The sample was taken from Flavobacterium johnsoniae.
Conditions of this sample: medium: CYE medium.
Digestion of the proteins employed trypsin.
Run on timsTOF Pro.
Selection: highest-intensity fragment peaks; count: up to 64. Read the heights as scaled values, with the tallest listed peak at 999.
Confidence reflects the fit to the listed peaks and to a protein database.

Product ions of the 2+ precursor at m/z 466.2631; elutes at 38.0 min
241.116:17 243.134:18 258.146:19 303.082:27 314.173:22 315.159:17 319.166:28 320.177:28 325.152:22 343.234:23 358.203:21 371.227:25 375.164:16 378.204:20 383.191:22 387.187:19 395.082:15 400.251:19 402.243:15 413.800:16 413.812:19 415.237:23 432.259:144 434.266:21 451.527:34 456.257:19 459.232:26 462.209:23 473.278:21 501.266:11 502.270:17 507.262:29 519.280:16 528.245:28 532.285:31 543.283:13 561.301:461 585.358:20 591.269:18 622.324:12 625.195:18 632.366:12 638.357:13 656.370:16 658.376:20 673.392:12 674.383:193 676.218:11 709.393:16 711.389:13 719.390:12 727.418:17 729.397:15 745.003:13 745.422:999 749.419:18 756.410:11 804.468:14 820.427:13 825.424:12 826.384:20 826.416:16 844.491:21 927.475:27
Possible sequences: {"SVALELGSR": "near certain, 99%"}
PTMs: none
Chemical formula: C39H70N12O14
Calculated monoisotopic mass: 930.5134 Da
Error: -1.9 ppm
Intensity explained: 69%
Order taken from the database: L6-R9
Fragment annotation:
- 243.134: int LE
- 258.146: b(3)+
- 314.173: int ALE
- 343.234: a(4)+
- 371.227: b(4)+
- 387.187: int ELGS
- 415.237: y(4)-NH3+
- 432.259: y(4)+
- 543.283: y(5)-H2O+
- 561.301: y(5)+
- 656.370: y(6)-H2O+
- 674.383: y(6)+
- 727.418: y(7)-H2O+
- 745.422: y(7)+
- 844.491: y(8)+